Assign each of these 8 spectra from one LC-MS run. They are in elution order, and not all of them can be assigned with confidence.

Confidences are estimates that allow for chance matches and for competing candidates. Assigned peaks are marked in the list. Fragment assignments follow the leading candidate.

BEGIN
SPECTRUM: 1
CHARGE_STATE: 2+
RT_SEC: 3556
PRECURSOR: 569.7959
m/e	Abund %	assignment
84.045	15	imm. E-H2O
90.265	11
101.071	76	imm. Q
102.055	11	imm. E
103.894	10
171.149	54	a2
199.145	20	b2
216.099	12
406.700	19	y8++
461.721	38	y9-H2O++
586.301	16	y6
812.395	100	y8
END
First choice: VVQPEGGEAPR
P(correct): 0.80

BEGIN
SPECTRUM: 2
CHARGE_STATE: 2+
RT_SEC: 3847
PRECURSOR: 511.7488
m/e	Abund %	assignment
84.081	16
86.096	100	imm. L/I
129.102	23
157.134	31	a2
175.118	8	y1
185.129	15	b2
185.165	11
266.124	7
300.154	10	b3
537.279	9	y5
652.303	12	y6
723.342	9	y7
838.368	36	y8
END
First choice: LADADAGAYR
P(correct): 0.99

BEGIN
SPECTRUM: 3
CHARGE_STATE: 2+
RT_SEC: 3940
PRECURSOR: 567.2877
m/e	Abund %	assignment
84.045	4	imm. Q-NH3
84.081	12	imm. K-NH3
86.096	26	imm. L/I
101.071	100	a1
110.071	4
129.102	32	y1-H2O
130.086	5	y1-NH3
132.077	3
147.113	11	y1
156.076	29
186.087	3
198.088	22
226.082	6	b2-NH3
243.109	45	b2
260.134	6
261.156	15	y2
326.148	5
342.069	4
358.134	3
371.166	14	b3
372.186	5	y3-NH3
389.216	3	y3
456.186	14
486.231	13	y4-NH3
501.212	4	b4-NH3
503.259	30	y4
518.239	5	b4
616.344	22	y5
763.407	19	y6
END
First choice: [Carbamidomethyl]-ANQFLNQNK
P(correct): 0.70

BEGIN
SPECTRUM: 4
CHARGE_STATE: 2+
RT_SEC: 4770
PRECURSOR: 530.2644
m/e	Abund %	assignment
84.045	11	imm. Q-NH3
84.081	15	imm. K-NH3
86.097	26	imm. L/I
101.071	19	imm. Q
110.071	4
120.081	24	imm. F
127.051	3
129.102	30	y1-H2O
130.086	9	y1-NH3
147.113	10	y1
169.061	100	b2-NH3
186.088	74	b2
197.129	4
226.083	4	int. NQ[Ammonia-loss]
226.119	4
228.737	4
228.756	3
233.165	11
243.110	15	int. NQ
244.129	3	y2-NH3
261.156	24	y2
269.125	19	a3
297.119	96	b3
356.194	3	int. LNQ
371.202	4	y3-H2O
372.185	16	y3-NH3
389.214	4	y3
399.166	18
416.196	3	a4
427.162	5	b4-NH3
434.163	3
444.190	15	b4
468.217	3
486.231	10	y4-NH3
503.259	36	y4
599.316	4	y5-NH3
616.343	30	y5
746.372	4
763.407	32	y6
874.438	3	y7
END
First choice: ANQ[Ammonia-loss]FLNQNK
P(correct): 0.60
Could also be: AN[Ammonia-loss]QFLNQNK (confidence 0.15)

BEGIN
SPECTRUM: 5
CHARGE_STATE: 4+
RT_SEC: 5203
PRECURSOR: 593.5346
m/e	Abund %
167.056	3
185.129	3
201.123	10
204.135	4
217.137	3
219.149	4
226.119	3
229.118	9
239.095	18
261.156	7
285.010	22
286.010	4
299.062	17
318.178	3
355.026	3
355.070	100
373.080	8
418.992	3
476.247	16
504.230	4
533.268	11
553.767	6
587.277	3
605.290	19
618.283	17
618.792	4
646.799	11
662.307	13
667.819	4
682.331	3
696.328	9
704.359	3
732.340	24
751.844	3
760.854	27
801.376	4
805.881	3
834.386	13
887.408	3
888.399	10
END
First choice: unknown

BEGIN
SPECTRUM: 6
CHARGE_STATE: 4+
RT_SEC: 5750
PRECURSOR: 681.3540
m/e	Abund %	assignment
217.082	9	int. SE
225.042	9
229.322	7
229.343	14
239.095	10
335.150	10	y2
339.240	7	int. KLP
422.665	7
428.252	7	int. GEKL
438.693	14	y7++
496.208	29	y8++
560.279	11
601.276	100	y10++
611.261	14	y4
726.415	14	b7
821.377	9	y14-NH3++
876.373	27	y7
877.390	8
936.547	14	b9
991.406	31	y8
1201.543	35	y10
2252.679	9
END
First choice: VAQGEKLPLKQSEIPLN[Deamidated]GHAFEC[Carbamidomethyl]R
P(correct): 0.90

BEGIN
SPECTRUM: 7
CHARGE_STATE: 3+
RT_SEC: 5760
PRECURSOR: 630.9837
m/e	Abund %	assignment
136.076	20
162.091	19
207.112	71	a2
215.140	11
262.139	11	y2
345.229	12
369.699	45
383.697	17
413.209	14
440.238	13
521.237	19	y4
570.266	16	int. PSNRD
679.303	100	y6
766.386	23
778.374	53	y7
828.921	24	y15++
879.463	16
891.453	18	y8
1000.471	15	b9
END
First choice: FSPSNRDPVIVSAGW[Oxidation]DK
P(correct): 0.40

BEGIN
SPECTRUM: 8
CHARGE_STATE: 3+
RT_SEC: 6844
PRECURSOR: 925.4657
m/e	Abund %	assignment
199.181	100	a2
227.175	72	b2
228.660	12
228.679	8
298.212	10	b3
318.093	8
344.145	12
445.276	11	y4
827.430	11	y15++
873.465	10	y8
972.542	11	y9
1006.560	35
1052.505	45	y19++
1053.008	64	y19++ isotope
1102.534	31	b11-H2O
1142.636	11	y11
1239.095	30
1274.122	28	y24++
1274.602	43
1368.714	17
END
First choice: LLADSAVSFTDHC[Carbamidomethyl]VDGIVANKDNIAK picked at isotope +1
P(correct): 0.90

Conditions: Taxon: Caenorhabditis elegans. Young adult worms sonicated in PTS buffer; biotinylated proteins enriched on streptavidin agarose; reduced, alkylated, trypsin digested, detergent removed, C18 desalted. Protease: trypsin. Acquisition: HCD on Q Exactive HF.